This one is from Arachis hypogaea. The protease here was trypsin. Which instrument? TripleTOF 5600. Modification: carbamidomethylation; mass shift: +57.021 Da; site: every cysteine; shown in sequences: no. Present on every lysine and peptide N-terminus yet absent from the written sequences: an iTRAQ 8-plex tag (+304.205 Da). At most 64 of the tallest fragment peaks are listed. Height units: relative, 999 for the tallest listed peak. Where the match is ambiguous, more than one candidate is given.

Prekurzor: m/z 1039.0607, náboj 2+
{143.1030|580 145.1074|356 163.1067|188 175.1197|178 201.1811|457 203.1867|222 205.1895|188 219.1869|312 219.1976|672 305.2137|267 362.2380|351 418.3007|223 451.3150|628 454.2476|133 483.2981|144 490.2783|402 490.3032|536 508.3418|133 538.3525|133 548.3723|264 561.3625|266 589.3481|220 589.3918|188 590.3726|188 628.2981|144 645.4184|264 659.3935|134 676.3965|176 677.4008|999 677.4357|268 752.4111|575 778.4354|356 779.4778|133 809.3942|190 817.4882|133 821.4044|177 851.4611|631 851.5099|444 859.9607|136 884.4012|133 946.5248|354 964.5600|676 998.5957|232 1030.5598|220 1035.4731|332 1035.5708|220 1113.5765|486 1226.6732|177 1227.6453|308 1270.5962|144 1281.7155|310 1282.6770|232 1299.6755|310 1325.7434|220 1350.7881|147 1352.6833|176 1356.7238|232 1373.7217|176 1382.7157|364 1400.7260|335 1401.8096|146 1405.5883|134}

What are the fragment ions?
305.2137 cleaved tag, 362.2380 b1, 451.3150 y1, 490.3032 b2, 561.3625 a3, 589.3481 b3, 659.3935 y3-H2O, 677.4008 y3, 752.4111 b4, 778.4354 y4, 851.5099 b5, 946.5248 y6-H2O, 964.5600 y6, 998.5957 b6, 1030.5598 precursor-NH3++, 1113.5765 b7, 1226.6732 y8, 1281.7155 b9-H2O, 1282.6770 b9-NH3, 1299.6755 b9, 1325.7434 y9, 1382.7157 b10-H2O, 1400.7260 b10

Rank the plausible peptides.
GQVYVFDSVTPEK, probability 99%